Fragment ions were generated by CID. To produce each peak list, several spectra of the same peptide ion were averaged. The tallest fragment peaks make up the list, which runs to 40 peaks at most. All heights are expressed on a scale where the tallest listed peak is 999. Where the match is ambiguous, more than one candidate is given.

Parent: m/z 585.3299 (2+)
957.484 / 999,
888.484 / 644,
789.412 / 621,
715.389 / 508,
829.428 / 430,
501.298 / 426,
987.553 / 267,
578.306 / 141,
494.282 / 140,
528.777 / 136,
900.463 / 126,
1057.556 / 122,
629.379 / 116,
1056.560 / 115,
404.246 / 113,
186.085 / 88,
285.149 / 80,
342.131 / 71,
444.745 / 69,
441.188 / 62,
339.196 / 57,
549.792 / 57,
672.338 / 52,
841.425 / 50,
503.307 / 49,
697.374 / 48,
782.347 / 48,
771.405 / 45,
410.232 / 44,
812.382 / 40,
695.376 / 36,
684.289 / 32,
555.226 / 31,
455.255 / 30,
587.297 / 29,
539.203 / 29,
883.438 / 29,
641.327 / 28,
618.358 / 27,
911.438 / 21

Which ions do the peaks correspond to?
186.085 [int AN]; 441.188 [int PDEV]; 455.255 [b5]; 503.307 [y4]; 528.777 [y10 2+]; 697.374 [y6-H2O]; 715.389 [y6]; 829.428 [y7]; 883.438 [y8-NH3]; 900.463 [y8]; 957.484 [y9]; 1056.560 [y10]; 1057.556 [y10 isotope]

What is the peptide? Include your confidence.
IVGANPDEVKK - firm

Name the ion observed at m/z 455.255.
mz=455.255; ion=b5; description=the first 5 residues (IVGAN), charge 1+

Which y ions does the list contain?
y4, y6, y7, y8, y9 and y10.

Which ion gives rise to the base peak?
For m/z 957.484, the assignment is y9: the last 9 residues (GANPDEVKK), charge 1+.

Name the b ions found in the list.
b5.